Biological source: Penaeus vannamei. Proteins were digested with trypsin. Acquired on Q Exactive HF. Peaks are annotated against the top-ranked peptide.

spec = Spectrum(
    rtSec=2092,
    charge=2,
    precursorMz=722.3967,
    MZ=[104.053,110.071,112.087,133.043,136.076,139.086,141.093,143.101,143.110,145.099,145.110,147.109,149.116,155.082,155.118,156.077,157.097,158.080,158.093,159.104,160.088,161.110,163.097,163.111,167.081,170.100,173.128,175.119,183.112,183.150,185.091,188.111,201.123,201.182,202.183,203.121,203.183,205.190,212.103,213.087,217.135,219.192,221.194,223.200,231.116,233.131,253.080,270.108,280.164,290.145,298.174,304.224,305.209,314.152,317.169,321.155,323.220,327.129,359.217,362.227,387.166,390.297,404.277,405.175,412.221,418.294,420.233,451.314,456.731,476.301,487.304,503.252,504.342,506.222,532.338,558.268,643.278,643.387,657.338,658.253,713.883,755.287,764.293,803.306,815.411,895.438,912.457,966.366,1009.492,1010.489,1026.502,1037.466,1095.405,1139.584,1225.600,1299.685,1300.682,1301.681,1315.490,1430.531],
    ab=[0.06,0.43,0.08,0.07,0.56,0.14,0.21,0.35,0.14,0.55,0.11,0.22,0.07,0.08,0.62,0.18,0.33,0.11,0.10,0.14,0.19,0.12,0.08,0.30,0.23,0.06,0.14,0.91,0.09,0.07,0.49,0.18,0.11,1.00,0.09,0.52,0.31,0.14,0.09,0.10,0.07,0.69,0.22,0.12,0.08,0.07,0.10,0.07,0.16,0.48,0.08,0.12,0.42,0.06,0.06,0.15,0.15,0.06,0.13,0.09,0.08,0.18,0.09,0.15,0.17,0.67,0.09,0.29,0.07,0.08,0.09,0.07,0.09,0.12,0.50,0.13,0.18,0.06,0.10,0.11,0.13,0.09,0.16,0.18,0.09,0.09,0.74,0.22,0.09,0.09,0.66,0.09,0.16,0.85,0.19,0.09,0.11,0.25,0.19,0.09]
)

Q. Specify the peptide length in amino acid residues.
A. Length: 10 residues.

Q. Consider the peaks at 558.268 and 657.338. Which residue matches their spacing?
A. Gap: 99.070 | Match: valine (V) | Residue mass: 99.068

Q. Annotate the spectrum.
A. y1 at 175.12; y8 at 912.46; b1 at 418.29; y9 at 1026.50; Y immonium at 136.08; b2 at 532.34; a1 at 390.30; internal PGTVG at 412.22; y2-NH3 at 321.16; precursor-NH3^2+ at 713.88; y4 at 558.27; y5 at 657.34; y1-NH3 at 158.09; a2 at 504.34; y7 at 815.41; y8-NH3 at 895.44; R-NH3 immonium at 112.09; y8^2+ at 456.73

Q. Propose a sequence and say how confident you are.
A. (+304.21)-LNPGTVGYYR
Assignment confidence: very high, 99%
Other contenders: none

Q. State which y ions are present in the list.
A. y1, y4, y5, y7, y8 and y9.